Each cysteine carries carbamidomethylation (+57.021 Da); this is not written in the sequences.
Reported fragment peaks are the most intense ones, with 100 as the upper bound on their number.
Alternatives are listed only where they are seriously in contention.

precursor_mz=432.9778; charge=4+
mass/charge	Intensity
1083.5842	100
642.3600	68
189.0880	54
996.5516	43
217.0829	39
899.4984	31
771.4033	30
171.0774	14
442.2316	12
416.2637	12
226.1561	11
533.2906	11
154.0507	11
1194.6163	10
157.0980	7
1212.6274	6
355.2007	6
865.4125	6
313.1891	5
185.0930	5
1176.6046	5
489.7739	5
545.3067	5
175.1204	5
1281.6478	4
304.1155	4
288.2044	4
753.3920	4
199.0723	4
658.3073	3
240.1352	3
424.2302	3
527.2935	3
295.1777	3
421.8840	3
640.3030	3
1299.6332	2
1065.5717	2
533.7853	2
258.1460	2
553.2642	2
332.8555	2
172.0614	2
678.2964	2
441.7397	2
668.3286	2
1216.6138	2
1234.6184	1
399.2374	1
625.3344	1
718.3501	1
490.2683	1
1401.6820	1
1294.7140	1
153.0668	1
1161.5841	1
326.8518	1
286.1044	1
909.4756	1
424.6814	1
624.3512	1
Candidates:
1. SELEQLRQEAEQLR (0.90)
Formula: C71H121N23O27
Matched intensity: 24%
Bonds covered: 5 of 13
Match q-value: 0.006
Observed mass: 1727.882 Da
Order not shown by the fragments: S1-E2, L3-A10
Peak labels: y1 (175.12); a2 (189.09); b2-H2O (199.07); b2 (217.08); y2 (288.20); y3-NH3 (399.24); y3 (416.26); int AEQL (442.23); y4-H2O (527.29); y4 (545.31)

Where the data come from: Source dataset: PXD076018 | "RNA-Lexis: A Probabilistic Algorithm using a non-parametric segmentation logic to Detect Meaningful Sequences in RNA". The sample was obtained from Homo sapiens. Protein cleavage by trypsin. Mass spectrometer used: Orbitrap Exploris 480. These are deconvoluted peaks, so an ion of higher charge, the precursor included, can appear at its 1+ m/z.